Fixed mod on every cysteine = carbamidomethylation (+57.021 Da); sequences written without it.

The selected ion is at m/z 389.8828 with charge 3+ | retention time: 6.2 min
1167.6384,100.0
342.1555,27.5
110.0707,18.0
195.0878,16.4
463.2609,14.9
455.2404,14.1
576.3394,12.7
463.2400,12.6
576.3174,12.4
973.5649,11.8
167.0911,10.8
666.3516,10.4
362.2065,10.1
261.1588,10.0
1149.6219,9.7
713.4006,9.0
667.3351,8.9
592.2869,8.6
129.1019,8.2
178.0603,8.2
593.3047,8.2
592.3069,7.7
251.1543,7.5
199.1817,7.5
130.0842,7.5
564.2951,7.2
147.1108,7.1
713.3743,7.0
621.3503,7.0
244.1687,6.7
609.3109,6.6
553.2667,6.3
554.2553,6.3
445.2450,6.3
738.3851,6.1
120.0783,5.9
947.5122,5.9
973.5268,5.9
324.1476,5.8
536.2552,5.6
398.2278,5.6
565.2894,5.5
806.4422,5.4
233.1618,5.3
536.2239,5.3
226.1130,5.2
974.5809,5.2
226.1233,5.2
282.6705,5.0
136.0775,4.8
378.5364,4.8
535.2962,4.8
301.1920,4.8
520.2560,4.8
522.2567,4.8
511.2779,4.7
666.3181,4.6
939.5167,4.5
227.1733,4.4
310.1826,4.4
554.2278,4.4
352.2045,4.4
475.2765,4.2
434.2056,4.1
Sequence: GHFIHLTTNK (confident, 99%)
Formula: C53H82N16O14
Intensity explained: 54%
Bonds covered: 8 of 9
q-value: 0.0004
From protein: Pyruvate kinase (A0A0K0E804)
Residues: 149-158
Species: Strongyloides stercoralis
Observed mass: 1166.627 Da
Stretches of unproven order: G1-H2
Fragment annotation:
* 1167.6384 = prec
* 342.1555 = b3
* 110.0707 = Imm-H
* 195.0878 = b2
* 463.2609 = y4
* 455.2404 = b4
* 576.3394 = y5
* 973.5649 = y8
* 167.0911 = a2
* 362.2065 = y3
* 261.1588 = y2
* 713.4006 = y6
* 129.1019 = y1-H2O
* 592.3069 = b5
* 130.0842 = y1-NH3
* 147.1108 = y1
* 445.2450 = y4-H2O
* 120.0783 = Imm-F
* 324.1476 = b3-H2O
* 806.4422 = b7
* 511.2779 = b9^2

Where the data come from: The biological material was derived from Strongyloides stercoralis. Experimental condition: material: infective third-stage larvae (iL3); time: 3 days agar plate culture; extract: RapiGest SF in TEAB lysate, tryptic digest. Proteolytic enzyme: trypsin. MS/MS acquired on TripleTOF 5600.